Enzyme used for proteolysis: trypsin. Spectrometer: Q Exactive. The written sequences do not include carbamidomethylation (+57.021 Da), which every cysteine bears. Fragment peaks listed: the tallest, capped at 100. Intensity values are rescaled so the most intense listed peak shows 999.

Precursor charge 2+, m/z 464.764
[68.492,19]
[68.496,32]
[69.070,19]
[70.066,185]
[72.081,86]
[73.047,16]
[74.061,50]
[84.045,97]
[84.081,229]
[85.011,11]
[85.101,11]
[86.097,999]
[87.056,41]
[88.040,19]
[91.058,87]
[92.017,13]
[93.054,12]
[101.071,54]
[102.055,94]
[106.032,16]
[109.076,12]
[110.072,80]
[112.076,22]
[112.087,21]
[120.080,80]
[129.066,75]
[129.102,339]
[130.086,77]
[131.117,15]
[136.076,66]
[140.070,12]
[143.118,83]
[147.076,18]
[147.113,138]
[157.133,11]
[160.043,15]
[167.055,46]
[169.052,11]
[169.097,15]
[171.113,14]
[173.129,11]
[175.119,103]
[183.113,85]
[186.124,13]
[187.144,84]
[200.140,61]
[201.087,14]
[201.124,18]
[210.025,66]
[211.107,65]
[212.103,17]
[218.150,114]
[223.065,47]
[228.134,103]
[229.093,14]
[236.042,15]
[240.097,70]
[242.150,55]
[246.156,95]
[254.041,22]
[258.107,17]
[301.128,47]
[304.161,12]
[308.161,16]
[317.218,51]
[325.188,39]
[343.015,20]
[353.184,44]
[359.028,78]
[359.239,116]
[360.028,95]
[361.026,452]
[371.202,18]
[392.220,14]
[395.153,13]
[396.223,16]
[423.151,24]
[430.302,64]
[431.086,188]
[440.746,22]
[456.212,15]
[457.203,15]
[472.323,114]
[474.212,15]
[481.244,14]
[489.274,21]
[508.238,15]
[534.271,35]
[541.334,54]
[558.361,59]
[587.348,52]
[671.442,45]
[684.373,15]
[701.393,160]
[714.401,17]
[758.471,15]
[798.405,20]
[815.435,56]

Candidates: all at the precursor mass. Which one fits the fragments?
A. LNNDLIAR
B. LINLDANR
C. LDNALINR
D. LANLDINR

LNNDLIAR, listed as A. A count of matched b and y ions gives 9 for A, 2 for B, 2 for C and 2 for D.

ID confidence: secure, 99%
Peak assignments:
y(1)+: 175.119
y(2)+: 246.156
y(3)+: 359.239
y(4)+: 472.323
y(5)+: 587.348
y(6)+: 701.393
y(7)+: 815.435
b(2)+: 228.134
b(4)+: 457.203
y(6)-NH3+: 684.373
y(7)-NH3+: 798.405
b(2)-NH3+: 211.107
a(2)+: 200.140
imm. L/I: 86.097
imm. N: 87.056
imm. D: 88.040
imm. R-NH3: 112.087